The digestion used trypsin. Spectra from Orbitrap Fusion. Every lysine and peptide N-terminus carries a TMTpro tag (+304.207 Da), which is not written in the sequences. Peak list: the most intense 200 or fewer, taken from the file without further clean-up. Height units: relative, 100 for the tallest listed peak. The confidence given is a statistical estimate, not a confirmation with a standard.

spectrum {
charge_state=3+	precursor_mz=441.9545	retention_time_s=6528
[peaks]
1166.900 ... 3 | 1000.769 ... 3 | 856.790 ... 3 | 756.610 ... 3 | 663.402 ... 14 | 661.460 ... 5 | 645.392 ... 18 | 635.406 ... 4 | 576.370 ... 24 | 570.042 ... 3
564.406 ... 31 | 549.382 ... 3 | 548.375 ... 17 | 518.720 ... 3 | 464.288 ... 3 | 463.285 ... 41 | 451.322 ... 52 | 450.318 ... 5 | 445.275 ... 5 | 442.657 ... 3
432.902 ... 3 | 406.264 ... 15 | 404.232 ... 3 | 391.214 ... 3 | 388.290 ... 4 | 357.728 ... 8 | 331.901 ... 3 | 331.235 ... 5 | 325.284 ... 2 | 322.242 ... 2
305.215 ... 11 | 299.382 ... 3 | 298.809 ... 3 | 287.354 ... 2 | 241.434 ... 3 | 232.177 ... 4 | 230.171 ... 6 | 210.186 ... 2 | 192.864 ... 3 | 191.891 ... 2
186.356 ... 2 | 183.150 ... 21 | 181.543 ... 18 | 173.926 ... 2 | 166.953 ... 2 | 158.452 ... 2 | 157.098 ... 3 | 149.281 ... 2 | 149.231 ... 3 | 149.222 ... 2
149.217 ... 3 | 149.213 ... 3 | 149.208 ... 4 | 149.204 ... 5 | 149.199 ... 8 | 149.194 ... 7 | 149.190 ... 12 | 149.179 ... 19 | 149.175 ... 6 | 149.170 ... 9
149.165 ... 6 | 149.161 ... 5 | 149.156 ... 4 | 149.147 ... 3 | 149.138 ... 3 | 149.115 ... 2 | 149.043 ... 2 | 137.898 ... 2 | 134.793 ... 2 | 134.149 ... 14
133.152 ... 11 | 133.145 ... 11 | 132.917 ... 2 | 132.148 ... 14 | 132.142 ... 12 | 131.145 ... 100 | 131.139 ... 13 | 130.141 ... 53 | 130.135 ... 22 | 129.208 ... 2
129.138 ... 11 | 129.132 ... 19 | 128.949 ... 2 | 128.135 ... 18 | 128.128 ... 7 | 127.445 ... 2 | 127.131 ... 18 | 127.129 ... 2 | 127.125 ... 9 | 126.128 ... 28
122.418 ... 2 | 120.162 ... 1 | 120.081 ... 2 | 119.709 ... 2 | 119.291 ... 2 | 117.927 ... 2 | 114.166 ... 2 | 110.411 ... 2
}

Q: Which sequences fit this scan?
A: TGLSPLK (good, 85%) / TGLSPIK (speculative, 15%)

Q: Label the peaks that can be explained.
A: tag reporter at 131.15 | tag reporter at 130.14 | y1 at 451.32 | b2 at 463.29 | y2 at 564.41 | tag reporter at 126.13 | b3 at 576.37 | tag reporter at 130.14 | tag reporter at 129.13 | tag reporter at 128.14 | tag reporter at 127.13 | b4-H2O at 645.39 | a3 at 548.38 | b1 at 406.26 | tag reporter at 134.15 | tag reporter at 132.15 | b4 at 663.40 | tag reporter at 131.14 | tag reporter at 132.14 | tag reporter at 129.14 | tag reporter at 133.15 | whole tag at 305.22 | tag reporter at 133.15 | tag reporter at 127.13 | tag reporter at 128.13 | y3 2+ at 331.24 | y3 at 661.46 | b2-H2O at 445.28 | a4 at 635.41 | a3 13C at 549.38 | b2 13C at 464.29 | tag reporter at 127.13

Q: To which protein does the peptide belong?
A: CDGSH iron-sulfur domain-containing protein 3, mitochondrial (Cisd3, B1AR13), residues 90 to 96 (other genes whose proteins hold it: 1).

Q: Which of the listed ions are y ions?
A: y1, y2 and y3.

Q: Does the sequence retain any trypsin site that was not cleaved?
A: No.